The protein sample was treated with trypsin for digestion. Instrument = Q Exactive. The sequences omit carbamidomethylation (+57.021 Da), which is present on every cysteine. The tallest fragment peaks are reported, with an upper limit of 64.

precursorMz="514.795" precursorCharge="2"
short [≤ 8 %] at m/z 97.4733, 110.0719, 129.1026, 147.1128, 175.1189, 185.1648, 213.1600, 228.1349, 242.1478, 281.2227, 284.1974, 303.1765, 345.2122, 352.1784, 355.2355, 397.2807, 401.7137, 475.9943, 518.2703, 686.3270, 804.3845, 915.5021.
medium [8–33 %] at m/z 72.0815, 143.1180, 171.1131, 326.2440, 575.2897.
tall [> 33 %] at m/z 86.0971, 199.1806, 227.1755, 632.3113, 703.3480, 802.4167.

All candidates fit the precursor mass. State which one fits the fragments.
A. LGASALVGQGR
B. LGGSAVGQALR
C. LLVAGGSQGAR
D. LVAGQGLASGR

Selected: C, LLVAGGSQGAR.

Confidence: confident, 99%
Ions assigned: 72.0815 [immonium V] | 86.0971 [immonium L/I] | 143.1180 [internal VA-CO] | 171.1131 [internal VA] | 175.1189 [y1] | 185.1648 [internal LV-CO] | 199.1806 [a2] | 213.1600 [internal LV] | 227.1755 [b2] | 228.1349 [internal VAG] | 284.1974 [internal LVA] | 303.1765 [y3] | 326.2440 [b3] | 352.1784 [y8²⁺] | 397.2807 [b4] | 401.7137 [y9²⁺] | 518.2703 [y5] | 575.2897 [y6] | 632.3113 [y7] | 686.3270 [y8-NH3] | 703.3480 [y8] | 802.4167 [y9] | 915.5021 [y10]